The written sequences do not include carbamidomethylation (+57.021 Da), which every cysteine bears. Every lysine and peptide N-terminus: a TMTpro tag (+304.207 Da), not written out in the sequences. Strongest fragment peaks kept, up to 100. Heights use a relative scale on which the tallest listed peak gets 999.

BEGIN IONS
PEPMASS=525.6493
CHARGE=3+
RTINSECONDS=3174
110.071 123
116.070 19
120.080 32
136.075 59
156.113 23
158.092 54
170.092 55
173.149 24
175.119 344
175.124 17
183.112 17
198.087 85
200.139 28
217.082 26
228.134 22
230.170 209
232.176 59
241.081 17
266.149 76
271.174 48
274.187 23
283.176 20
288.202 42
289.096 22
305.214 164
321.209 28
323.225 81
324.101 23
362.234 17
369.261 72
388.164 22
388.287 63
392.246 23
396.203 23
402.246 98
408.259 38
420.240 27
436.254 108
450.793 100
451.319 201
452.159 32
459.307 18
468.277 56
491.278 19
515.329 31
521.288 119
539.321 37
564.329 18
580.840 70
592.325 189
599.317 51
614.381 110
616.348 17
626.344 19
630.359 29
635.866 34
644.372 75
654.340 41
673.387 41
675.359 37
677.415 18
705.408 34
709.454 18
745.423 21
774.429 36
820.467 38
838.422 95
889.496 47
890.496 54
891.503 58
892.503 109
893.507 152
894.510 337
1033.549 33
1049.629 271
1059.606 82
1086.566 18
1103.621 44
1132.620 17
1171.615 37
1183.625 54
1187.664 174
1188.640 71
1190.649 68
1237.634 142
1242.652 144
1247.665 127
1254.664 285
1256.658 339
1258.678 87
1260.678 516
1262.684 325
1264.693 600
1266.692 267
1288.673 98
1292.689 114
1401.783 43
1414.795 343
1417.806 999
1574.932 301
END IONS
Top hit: KYCQVIR
Reliability: very likely
Also possible: none in contention
PTMs: only the fixed ones
Error: +0.1 ppm
Matched intensity: 14%
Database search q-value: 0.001
Taxon: Mus musculus
Measured neutral mass: 1573.926 Da
Matched peaks: 175.12 (y1), 288.20 (y2), 515.33 (y4), 675.36 (y5), 838.42 (y6), 369.26 (b1++), 450.79 (b2++), 644.37 (b5++), 158.09 (y1-NH3), 271.17 (y2-NH3), 1574.93 (parent), 136.08 (Y immonium), 305.21 (intact tag)

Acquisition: Species of origin: Mus musculus. Enzymatic digestion was performed using trypsin. Acquired on Orbitrap Fusion Lumos.